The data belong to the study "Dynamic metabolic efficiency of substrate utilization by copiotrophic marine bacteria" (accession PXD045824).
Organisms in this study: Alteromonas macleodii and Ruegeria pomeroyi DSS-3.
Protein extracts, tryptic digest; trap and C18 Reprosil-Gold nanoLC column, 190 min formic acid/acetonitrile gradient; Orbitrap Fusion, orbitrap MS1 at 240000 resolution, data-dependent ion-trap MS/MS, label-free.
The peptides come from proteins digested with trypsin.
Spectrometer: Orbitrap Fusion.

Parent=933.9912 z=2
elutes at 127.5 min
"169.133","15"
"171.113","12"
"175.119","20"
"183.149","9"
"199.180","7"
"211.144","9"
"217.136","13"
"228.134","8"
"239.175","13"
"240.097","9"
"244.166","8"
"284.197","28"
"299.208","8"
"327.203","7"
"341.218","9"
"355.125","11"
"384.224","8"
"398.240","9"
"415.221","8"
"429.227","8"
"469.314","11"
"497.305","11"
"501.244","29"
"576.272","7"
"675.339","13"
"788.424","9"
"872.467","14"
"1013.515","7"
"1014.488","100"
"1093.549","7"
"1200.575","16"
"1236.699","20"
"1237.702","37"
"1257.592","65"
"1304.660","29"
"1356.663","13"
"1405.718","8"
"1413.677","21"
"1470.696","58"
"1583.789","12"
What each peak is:
ion	m/z
y1 +R	175.12
y3 +YY	501.24
y8	1014.49
y9 +W	1200.58
y10 +G	1257.59
y11 +V	1356.66
y12 +G	1413.68
y13 +G	1470.70
y14 +L	1583.79
b2 +IG	171.11
b3 +I	284.20
LGG internal	228.13
LGGV internal	327.20
GILG internal	341.22
Suggested sequence: IGILGGVGWPSTIDYYR
Conf.: high
Other candidates: none
PTMs: none; Precursor mass error: +0.1 ppm; Matched intensity: 56%; Bond coverage: 10 of 16; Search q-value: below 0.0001; Organism: Ruegeria pomeroyi
Apparently also in the isolation window: EQDVFMGDMPLMTPNGTFIVNGTER (3+), giving y5 576.27, y6 675.34, y7 788.42, y12 1304.66